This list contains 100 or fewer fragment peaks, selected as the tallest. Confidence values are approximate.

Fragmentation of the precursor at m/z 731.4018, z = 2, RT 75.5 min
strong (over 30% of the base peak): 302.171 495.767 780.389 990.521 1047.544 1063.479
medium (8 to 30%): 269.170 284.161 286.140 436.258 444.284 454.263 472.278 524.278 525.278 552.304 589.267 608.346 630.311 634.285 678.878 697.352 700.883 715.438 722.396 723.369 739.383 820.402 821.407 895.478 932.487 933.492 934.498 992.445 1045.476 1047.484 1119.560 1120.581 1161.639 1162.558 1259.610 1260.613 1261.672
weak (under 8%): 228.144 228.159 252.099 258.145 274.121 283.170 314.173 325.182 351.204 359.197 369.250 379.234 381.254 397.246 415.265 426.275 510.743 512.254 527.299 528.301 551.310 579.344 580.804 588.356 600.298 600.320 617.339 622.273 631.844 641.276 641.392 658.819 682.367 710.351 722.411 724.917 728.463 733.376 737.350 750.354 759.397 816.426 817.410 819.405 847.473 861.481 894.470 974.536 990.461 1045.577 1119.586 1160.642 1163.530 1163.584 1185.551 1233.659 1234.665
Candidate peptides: {"SLTLGPIGDSNLFK": "99%"}
Chemical formula: C66H108N16O21 | Calculated mass: 1460.7875 Da | Intensity explained: 38% | Backbone bonds with an ion: 7 of 13 | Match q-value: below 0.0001 | Order taken from the database: S1-L2, P6-I7, S10-K14
Fragment annotation: y5 = 608.346, y6 = 723.369, y7 = 780.389, y9 = 990.521, y9^2 = 495.767, y10 = 1047.544, y10^2 = 524.278, y11 = 1160.642, y12 = 1261.672, b3 = 302.171, b5 = 472.278, y13-H2O^2 = 678.878, b3-H2O = 284.161, b4-H2O = 397.246, b5-H2O = 454.263, a5 = 444.284, precursor-H2O^2 = 722.396, internal-IGD = 286.140

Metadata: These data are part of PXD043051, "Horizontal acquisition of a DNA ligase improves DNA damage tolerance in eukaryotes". Organism of origin: Adineta vaga. The sample: material: whole animal soluble protein extract. Digestion: trypsin. The mass spectrometer used for acquisition was timsTOF Pro.